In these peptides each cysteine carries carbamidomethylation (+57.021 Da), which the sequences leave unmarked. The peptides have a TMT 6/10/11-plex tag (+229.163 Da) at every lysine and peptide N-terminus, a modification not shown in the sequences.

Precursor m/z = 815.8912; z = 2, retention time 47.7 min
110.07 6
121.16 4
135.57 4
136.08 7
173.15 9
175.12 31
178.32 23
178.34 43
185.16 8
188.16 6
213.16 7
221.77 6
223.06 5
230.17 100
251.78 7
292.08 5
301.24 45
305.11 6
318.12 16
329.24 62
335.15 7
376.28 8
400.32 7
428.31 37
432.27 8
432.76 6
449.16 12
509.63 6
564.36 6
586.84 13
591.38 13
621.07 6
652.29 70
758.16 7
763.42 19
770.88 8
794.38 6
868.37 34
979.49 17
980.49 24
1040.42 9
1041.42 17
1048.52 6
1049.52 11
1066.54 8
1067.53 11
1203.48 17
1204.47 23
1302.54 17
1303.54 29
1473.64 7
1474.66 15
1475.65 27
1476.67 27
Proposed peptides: {"VVYGDTDSVMCR": "99%"}
Modified residues: only the fixed ones; Elemental formula: C65[13C]4H112N17[15N]O23S2; Error: -0.9 ppm; Share of listed intensity explained: 57%; Bond coverage: 8 of 11; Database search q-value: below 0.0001; Measured neutral mass: 1629.768 Da
Annotation:
* 136.08 = Imm-Y
* 175.12 = y1
* 230.17 = tag ion
* 292.08 = MC internal
* 301.24 = a1
* 318.12 = y2-NH3
* 329.24 = b1
* 335.15 = y2
* 400.32 = a2
* 428.31 = b2
* 449.16 = y3-NH3
* 591.38 = b3
* 652.29 = y5
* 763.42 = b5
* 868.37 = y7
* 979.49 = b7
* 1040.42 = y9
* 1048.52 = b8-H2O
* 1066.54 = b8
* 1203.48 = y10
* 1302.54 = y11

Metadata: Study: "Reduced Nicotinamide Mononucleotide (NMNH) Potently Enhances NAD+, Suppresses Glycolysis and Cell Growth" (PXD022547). Sample source (organism): Homo sapiens. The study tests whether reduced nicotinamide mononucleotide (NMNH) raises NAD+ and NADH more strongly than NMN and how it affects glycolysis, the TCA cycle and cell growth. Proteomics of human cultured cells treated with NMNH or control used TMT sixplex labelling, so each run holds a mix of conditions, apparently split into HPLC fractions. Sample conditions: material: cultured cells. Peptides were generated by digestion with trypsin. Which instrument and fragmentation? Orbitrap Fusion Lumos and HCD.